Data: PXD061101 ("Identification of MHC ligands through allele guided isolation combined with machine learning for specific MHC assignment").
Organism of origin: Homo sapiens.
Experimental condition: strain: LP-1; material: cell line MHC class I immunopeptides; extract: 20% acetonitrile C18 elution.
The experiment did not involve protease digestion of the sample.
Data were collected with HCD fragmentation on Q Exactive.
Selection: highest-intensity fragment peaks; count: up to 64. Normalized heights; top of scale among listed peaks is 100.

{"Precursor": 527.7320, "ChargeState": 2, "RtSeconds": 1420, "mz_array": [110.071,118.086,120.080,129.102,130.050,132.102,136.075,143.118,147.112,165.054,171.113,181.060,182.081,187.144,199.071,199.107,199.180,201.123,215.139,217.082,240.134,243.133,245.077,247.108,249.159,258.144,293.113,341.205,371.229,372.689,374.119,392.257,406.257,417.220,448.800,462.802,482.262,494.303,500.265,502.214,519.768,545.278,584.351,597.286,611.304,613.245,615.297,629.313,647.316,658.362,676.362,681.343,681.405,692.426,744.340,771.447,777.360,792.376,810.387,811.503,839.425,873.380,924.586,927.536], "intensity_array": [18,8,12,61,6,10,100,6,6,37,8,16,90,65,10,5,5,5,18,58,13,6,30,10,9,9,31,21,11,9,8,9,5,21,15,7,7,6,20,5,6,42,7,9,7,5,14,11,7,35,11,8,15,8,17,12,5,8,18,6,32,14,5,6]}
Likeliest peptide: DEEKIEEY, probability 0.99
Calculated mass: 1053.4502 Da
Mass error: -0.7 ppm
Share of listed intensity explained: 38%
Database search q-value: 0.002
Species: Homo sapiens
Order not fixed by the main ion series: D1-E2
Identified fragments: y1 (182.081), y5 (681.343), y6 (810.387), b2 (245.077), b3 (374.119), b4 (502.214), b5 (615.297), b6 (744.340), b7 (873.380), y2-H2O (293.113), y6-H2O (792.376), b5-H2O (597.286), a2 (217.082), int. EKI (371.229), immonium Y (136.075)